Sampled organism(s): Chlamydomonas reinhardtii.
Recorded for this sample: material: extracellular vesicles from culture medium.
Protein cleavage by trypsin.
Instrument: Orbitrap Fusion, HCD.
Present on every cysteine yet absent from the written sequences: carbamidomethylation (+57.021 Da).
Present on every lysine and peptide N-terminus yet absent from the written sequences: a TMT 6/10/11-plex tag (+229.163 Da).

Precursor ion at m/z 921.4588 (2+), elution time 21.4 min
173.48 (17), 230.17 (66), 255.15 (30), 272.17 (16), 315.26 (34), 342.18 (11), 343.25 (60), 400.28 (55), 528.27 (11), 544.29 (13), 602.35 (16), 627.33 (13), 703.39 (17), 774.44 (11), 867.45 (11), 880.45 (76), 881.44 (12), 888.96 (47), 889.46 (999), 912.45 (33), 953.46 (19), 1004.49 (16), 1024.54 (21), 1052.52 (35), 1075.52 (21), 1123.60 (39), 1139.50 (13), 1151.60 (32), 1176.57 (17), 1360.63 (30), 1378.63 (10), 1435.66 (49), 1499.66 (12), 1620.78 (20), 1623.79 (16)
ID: LGW[Oxidation]TADYVM[Oxidation]ANSPR 0.90
PTMs: oxidation on W3 and oxidation on M9; Precursor error: +2.7 ppm; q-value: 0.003; Source protein: Pherophorin domain-containing protein (CHLRE_09g396100v5, A0A2K3DD77); Protein positions: 121-134; Organism: Chlamydomonas reinhardtii
Peak labels: [(230.17, "whole tag"), (255.15, "y2-NH3"), (272.17, "y2"), (315.26, "a1"), (342.18, "y3-NH3"), (343.25, "b1"), (400.28, "b2"), (544.29, "y5"), (602.35, "b3"), (627.33, "y6-CH4SO"), (703.39, "b4"), (774.44, "b5"), (889.46, "b6"), (912.45, "precursor-H2O++"), (953.46, "y8"), (1004.49, "y9-CH4SO"), (1024.54, "a7"), (1052.52, "b7"), (1075.52, "y10-CH4SO"), (1123.60, "a8"), (1139.50, "y10"), (1151.60, "b8"), (1176.57, "y11-CH4SO"), (1435.66, "y13-CH4SO"), (1499.66, "y13")]